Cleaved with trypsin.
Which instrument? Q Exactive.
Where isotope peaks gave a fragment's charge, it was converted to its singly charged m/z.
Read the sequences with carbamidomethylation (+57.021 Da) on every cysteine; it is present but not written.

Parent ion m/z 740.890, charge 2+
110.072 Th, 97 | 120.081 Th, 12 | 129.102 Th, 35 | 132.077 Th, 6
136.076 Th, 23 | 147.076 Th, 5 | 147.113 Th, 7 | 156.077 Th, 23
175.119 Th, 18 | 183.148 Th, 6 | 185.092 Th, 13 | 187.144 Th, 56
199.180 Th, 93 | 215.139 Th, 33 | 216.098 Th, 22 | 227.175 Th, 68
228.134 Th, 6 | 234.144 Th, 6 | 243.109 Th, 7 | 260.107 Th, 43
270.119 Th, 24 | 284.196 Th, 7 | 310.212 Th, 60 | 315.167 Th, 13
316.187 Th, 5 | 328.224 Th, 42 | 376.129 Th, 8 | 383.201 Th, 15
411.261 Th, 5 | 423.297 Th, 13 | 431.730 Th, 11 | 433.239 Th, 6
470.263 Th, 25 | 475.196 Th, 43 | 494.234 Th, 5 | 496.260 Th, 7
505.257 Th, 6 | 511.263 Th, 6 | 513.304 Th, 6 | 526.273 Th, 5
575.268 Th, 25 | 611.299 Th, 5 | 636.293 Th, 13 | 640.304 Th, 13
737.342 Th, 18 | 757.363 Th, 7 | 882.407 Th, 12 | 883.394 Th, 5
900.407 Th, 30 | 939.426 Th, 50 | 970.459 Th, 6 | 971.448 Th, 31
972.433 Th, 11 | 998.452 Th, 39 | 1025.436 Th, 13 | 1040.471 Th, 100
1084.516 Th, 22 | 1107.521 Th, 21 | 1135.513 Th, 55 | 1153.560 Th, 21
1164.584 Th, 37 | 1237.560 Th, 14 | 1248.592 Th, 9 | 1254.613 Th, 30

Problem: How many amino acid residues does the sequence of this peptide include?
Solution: The peptide has 13 residues.

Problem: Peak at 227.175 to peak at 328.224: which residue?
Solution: Here the gap is 101.049, a match for threonine (T) with its residue mass of 101.048.

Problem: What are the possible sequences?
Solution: IITITGNQEQINH
Probability: 99%
Other possibilities: none

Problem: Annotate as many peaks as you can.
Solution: immonium H = 110.072, y1 = 156.077, IT-CO internal = 187.144, a2 = 199.180, IT internal = 215.139, b2 = 227.175, IN internal = 228.134, NQ internal = 243.109, y2 = 270.119, b3-H2O = 310.212, TIT internal = 316.187, b3 = 328.224, y3 = 383.201, b4-H2O = 423.297, y4-NH3 = 494.234, y4 = 511.263, y5 = 640.304, y7 = 882.407, y8 = 939.426, y9 = 1040.471, y10 = 1153.560, y11 = 1254.613

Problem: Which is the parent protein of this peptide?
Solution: K Homology domain-containing protein (NEMVEDRAFT_v1g170326, A7SGC0), residues 390 to 402 (other genes whose proteins hold it: 1).